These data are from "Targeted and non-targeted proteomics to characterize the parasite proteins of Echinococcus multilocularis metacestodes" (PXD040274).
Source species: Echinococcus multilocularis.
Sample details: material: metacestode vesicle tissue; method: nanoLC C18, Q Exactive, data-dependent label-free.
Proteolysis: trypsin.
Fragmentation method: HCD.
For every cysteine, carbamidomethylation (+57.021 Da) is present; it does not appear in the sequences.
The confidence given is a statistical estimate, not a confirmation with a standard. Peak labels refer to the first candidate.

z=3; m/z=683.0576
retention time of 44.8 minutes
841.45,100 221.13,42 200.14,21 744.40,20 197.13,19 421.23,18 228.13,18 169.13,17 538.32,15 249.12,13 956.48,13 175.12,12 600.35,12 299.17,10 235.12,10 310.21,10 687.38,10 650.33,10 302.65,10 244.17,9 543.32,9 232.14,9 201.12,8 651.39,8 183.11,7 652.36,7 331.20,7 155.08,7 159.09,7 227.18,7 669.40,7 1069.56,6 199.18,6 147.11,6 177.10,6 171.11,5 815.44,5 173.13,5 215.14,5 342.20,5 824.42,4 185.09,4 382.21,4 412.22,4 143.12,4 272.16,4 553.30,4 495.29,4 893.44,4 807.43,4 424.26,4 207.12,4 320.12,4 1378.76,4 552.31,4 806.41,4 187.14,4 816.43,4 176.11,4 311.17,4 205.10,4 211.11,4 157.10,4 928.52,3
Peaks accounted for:
y1	175.12
y2	232.14
y5	543.32
y5^2	272.16
y6	600.35
y7	687.38
y8	744.40
y9	841.45
y9^2	421.23
y10	956.48
y11	1069.56
y14	1378.76
b2	228.13
b3	299.17
b7	669.40
y9-17	824.42
y9-18^2	412.22
b2-17	211.11
b4-18	382.21
b5-18	495.29
b6-18	552.31
b6-17	553.30
b7-17	652.36
a2	200.14
int LG-28	143.12
int PG	155.08
int GV	157.10
int VP-28	169.13
int LG	171.11
int TL-28	187.14
int VP	197.13
int LL-28	199.18
int TL	215.14
int LL	227.18
int PVL	310.21
int LLD	342.20
int PVLLD	538.32
Best match: NLATLGVPVLLDPGSGPTIGR (prob. 0.99)
Modified residues: none; Theoretical neutral mass: 2046.1473 Da; Bond coverage: 12 of 20; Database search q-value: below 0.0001; Source protein: Syntaxin binding protein 1 (EmuJ_000380500, A0A068Y2M2); Taxon: Echinococcus multilocularis